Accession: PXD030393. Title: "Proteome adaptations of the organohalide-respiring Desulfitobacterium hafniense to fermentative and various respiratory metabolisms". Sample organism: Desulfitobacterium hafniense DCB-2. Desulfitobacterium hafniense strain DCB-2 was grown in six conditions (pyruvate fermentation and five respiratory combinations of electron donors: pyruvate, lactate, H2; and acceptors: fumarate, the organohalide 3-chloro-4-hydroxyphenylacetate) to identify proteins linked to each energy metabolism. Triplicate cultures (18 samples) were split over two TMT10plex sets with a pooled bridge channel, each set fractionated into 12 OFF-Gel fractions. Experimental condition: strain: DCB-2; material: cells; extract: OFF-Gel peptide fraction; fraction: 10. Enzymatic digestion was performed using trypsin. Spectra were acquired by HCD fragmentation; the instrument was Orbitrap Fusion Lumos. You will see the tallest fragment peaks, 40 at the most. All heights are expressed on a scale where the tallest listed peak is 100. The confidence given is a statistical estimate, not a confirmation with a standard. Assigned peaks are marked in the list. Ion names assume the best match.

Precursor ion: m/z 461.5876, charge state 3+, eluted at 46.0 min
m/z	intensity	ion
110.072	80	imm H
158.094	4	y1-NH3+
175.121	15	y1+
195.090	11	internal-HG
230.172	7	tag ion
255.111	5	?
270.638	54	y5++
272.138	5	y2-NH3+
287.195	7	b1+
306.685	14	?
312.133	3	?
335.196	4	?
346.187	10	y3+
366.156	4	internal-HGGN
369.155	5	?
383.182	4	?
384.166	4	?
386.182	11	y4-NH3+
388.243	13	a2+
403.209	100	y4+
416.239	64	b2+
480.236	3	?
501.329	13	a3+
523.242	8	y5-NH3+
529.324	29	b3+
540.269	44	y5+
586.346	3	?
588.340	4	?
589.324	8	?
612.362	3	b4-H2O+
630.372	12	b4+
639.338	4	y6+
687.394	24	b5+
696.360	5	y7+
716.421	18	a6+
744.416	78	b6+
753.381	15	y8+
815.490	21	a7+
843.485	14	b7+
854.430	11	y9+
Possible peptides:
1) [+229.1629]-GEITGGVHGGNR	0.99
Modifications: a TMT 6/10/11-plex tag on the N-terminus; Monoisotopic mass: 1381.7265 Da; Precursor mass error: +10.4 ppm; Explained intensity: 92%; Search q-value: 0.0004; Protein match: Urocanate reductase (Dhaf_4309, B8FUP4); Protein positions: 449-460; Taxon: Desulfitobacterium hafniense; Cleavage: one end was not made by the enzyme; Order not shown by the fragments: G10-N11